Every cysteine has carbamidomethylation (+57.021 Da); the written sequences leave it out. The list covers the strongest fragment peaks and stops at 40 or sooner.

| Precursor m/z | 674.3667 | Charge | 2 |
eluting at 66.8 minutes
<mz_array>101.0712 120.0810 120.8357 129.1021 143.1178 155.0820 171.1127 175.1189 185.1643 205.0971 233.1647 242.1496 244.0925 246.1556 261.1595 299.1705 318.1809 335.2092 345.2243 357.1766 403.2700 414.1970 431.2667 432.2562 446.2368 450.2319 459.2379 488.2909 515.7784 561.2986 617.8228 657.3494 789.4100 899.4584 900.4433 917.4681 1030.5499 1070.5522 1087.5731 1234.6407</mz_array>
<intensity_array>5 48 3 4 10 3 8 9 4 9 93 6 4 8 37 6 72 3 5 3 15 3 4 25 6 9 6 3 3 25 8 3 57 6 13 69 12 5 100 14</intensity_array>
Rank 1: IFGLQDLESVAR - very strong
Modifications: none | Monoisotopic mass: 1346.7194 Da | Intensity explained: 97% | Cleavages seen: 10 of 11 | From protein: Lipid storage droplets surface-binding protein 1 (PSYICH_LOCUS9764, A0A9P0D0J3) | Residues: 54-65 | Protein's organism: Psylliodes chrysocephalus | Precursor neutral mass: 1346.719 Da | Order taken from the database: D6-L7
Fragment ions: [(101.0712, "imm Q"), (120.0810, "imm F"), (143.1178, "internal GL-CO"), (171.1127, "internal GL"), (175.1189, "y1"), (205.0971, "internal FG"), (233.1647, "a2"), (242.1496, "internal LQ"), (244.0925, "internal QD"), (246.1556, "y2"), (261.1595, "b2"), (299.1705, "internal GLQ"), (318.1809, "b3"), (345.2243, "y3"), (357.1766, "internal LQD"), (403.2700, "a4"), (414.1970, "internal GLQD"), (431.2667, "b4"), (432.2562, "y4"), (446.2368, "internal FGLQ"), (450.2319, "y8-H2O++"), (459.2379, "y8++"), (515.7784, "y9++"), (561.2986, "y5"), (617.8228, "y11++"), (657.3494, "y6-NH3"), (789.4100, "y7"), (899.4584, "b8-NH3"), (900.4433, "y8-NH3"), (917.4681, "y8"), (1030.5499, "y9"), (1070.5522, "y10-NH3"), (1087.5731, "y10"), (1234.6407, "y11")]

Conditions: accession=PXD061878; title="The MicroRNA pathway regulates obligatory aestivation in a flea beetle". Organism: Psylliodes chrysocephalus. Experimental condition: material: whole body, adult females (pool of 4). Digestion was done with trypsin. Instrument = Q Exactive; fragmentation = HCD.